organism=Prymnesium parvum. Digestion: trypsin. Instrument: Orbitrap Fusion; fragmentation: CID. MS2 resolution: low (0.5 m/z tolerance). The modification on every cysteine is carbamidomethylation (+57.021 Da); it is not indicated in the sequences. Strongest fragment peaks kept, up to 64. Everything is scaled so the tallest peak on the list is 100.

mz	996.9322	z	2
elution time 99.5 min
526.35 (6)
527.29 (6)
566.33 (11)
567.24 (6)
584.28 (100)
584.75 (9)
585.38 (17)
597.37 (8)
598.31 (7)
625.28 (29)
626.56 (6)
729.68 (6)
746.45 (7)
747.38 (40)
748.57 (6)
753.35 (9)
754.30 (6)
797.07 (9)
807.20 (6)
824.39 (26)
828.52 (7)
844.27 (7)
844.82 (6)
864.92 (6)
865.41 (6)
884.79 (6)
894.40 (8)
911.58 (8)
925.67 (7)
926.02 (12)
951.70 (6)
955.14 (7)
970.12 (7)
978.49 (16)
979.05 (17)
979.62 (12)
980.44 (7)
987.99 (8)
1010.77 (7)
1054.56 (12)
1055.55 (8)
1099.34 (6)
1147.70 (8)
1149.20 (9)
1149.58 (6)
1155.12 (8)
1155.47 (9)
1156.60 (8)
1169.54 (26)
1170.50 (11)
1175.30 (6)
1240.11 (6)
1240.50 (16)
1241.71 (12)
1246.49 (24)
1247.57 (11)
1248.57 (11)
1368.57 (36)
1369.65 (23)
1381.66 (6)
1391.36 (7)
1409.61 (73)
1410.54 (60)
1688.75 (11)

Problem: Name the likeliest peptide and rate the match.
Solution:
1. (-17.03)-QLGEDVQADCFYPDGPAK - 99%

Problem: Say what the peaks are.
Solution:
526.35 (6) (b5)
527.29 (6) (n/a)
566.33 (11) (y6-H2O)
567.24 (6) (n/a)
584.28 (100) (y6)
584.75 (9) (n/a)
585.38 (17) (n/a)
597.37 (8) (a6)
598.31 (7) (n/a)
625.28 (29) (b6)
626.56 (6) (n/a)
729.68 (6) (n/a)
746.45 (7) (n/a)
747.38 (40) (y7)
748.57 (6) (y7 isotope)
753.35 (9) (b7)
754.30 (6) (n/a)
797.07 (9) (n/a)
807.20 (6) (n/a)
824.39 (26) (b8)
828.52 (7) (n/a)
844.27 (7) (n/a)
844.82 (6) (n/a)
864.92 (6) (n/a)
865.41 (6) (n/a)
884.79 (6) (y16^2)
894.40 (8) (y8)
911.58 (8) (n/a)
925.67 (7) (n/a)
926.02 (12) (n/a)
951.70 (6) (n/a)
955.14 (7) (n/a)
970.12 (7) (n/a)
978.49 (16) (n/a)
979.05 (17) (n/a)
979.62 (12) (n/a)
980.44 (7) (n/a)
987.99 (8) (parent-H2O^2)
1010.77 (7) (n/a)
1054.56 (12) (y9)
1055.55 (8) (y9 isotope)
1099.34 (6) (b10)
1147.70 (8) (n/a)
1149.20 (9) (n/a)
1149.58 (6) (n/a)
1155.12 (8) (n/a)
1155.47 (9) (n/a)
1156.60 (8) (n/a)
1169.54 (26) (y10)
1170.50 (11) (y10 isotope)
1175.30 (6) (n/a)
1240.11 (6) (n/a)
1240.50 (16) (y11)
1241.71 (12) (n/a)
1246.49 (24) (b11)
1247.57 (11) (b11 isotope)
1248.57 (11) (n/a)
1368.57 (36) (y12)
1369.65 (23) (y12 isotope)
1381.66 (6) (a12)
1391.36 (7) (n/a)
1409.61 (73) (b12)
1410.54 (60) (b12 isotope)
1688.75 (11) (n/a)

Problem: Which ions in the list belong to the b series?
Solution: b5, b6, b7, b8, b10, b11 and b12.

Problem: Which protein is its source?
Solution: YdbS-like PH domain-containing protein (AB1Y20_014949, A0AB34JZX6), residues 186 to 203.

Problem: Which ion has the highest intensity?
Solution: You are looking at y6 at m/z 584.28, which corresponds to the last 6 residues (PDGPAK), charge 1+.